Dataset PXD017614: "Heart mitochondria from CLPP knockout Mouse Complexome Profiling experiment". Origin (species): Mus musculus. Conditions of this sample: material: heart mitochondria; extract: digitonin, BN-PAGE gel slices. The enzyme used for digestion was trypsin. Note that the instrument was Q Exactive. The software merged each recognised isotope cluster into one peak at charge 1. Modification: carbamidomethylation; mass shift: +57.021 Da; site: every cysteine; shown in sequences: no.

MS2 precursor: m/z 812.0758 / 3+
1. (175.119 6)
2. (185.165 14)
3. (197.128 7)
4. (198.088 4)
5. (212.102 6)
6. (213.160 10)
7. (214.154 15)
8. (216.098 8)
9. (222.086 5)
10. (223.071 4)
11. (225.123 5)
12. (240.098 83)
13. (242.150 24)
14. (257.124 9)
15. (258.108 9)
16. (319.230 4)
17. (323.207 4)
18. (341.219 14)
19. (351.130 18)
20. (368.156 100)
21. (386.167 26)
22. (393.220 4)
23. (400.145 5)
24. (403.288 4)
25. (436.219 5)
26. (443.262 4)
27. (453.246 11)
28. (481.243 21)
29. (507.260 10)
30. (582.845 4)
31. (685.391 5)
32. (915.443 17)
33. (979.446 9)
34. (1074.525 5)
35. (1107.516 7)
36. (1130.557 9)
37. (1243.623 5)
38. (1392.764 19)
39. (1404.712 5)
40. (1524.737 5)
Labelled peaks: y3 = 393.220; y4 = 507.260; y8 = 979.446; y9 = 1107.516; b2 = 258.108; b3 = 386.167; y4-CH4SO = 443.262; y6-CH4SO = 685.391; y8-CH4SO = 915.443; b2-H2O = 240.098; b3-H2O = 368.156; b4-H2O = 481.243; int IV-CO = 185.165; int QS-H2O = 198.088; int IV = 213.160; int QI-CO = 214.154; int QS = 216.098; int QI = 242.150; int QQ = 257.124; int QIV = 341.219
Leading candidate: EQQIVIQSSGGLSKDDIENM[Oxidation]VK [90%]
Molecular formula: C101H172N28O39S
Precursor error: -0.1 ppm
Explained intensity: 74%
Bonds covered: 6 of 21
Species: Mus musculus
Precursor neutral mass: 2433.206 Da
Residues whose order the peaks leave open: E1-Q2, I4-S13, D15-E18, M20-K22